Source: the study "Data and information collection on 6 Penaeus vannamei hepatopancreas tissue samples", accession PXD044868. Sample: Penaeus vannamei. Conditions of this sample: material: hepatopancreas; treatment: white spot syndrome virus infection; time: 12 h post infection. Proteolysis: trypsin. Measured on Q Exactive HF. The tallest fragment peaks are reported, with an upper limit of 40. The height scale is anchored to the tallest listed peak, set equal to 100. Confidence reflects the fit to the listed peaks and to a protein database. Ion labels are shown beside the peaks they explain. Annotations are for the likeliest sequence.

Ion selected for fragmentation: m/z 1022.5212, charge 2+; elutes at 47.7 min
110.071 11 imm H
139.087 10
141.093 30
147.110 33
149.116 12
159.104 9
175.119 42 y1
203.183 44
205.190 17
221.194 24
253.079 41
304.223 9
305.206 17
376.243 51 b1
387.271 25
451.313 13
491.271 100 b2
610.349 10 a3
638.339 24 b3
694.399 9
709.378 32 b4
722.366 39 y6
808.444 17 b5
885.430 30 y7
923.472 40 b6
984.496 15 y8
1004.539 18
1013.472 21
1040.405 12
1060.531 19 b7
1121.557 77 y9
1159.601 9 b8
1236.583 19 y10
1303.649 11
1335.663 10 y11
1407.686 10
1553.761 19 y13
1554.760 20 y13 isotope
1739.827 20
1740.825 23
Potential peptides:
- [iTRAQ8plex]-ADFAVDHVYPAMFTR, almost certain
PTMs: an iTRAQ 8-plex tag on the N-terminus; Formula: C87[13C]7H138N23[15N]O25S; Mass error: +4.3 ppm; Share of listed intensity explained: 59%; Backbone bonds with an ion: 10 of 14; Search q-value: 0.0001; Observed mass: 2043.028 Da